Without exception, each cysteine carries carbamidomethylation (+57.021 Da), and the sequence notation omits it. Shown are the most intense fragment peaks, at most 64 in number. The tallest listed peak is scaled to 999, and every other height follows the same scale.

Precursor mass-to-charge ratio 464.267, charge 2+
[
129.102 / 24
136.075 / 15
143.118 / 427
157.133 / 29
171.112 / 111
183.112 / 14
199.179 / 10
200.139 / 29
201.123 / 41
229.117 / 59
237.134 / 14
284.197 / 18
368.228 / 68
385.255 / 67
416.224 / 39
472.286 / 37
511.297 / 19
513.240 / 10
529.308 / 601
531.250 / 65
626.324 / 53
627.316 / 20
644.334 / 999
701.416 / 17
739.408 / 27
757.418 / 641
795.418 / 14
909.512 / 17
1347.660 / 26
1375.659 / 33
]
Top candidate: GIIDGSPRL
Reliability: very high
Other possibilities: none
PTMs: none; Formula: C40H70N12O13; Monoisotopic mass: 926.5185 Da; Matched intensity: 89%; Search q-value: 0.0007; From protein: Protein associated with UVRAG as autophagy enhancer (RUBCNL, Q9H714); Location: 24-32
Ion assignments:
* 143.12 = a2
* 171.11 = b2
* 201.12 = ID-CO internal
* 229.12 = ID internal
* 284.20 = b3
* 368.23 = y3-NH3
* 385.26 = y3
* 472.29 = y4
* 511.30 = y5-H2O
* 529.31 = y5
* 626.32 = y6-H2O
* 644.33 = y6
* 739.41 = y7-H2O
* 757.42 = y7

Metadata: PMA-differentiated THP-1 cells infected with BCG-GFP; lysis, immunoprecipitation with W6/32 (HLA class I), acid elution, RP-HPLC cleanup into two pooled fractions (odd/even); nanoLC-MS/MS on Orbitrap Fusion Lumos, HCD, searched with no enzyme specificity. Sample details: organism: Homo sapiens infected with Mycobacterium bovis BCG; strain: THP-1; material: macrophage-like cells (PMA-differentiated); treatment: infection with BCG-GFP; extract: HLA class I-bound peptides (W6/32 immunoprecipitation); fraction: pooled odd HPLC fractions. Protease: none. Data acquired on Orbitrap Fusion Lumos.